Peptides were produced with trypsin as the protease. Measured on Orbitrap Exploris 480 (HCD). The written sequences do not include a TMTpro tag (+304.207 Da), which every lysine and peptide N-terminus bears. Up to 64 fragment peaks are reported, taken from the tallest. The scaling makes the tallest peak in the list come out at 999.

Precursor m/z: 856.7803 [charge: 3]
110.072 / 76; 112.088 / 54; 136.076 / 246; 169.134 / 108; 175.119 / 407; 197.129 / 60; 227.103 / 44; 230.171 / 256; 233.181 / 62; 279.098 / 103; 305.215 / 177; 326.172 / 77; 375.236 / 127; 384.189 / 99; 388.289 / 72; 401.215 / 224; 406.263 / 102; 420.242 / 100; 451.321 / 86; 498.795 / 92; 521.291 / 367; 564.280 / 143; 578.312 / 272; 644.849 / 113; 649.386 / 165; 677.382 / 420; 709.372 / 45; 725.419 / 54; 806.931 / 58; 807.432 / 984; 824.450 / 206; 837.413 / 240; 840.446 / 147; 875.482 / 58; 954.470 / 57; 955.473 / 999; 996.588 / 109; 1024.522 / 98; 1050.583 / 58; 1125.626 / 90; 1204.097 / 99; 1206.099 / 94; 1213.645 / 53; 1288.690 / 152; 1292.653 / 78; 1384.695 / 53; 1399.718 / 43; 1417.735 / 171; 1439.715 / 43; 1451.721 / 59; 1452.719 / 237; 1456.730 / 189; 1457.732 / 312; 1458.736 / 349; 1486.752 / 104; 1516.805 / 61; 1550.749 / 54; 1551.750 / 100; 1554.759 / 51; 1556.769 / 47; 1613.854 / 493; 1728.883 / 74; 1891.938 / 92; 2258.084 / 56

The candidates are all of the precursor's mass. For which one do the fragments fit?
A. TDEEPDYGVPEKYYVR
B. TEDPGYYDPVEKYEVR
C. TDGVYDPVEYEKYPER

(C)
For the b and y ions, the match counts are 4 for A, 2 for B and 22 for C.

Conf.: 99%
Assigned peaks: {"imm(R-17)": 112.088, "imm(Y)": 136.076, "internal-PV-28": 169.134, "y(1)": 175.119, "internal-PV": 197.129, "internal-PE": 227.103, "internal-YD": 279.098, "whole tag": 305.215, "internal-PVE": 326.172, "y(3)-17": 384.189, "y(3)": 401.215, "b(1)": 406.263, "y(5)^2": 498.795, "b(2)": 521.291, "y(4)": 564.280, "b(3)": 578.312, "y(7)^2": 644.849, "a(4)": 649.386, "b(4)": 677.382, "y(8)^2": 709.372, "internal-YEK": 725.419, "y(10)^2": 807.432, "b(5)": 840.446, "b(6)": 955.473, "y(5)": 996.588, "y(14)^2": 1024.522, "internal-PVEYEK": 1050.583, "y(6)": 1125.626, "y(7)": 1288.690, "y(8)-18": 1399.718, "y(8)": 1417.735, "y(9)": 1516.805, "y(10)": 1613.854, "y(11)": 1728.883, "y(12)": 1891.938}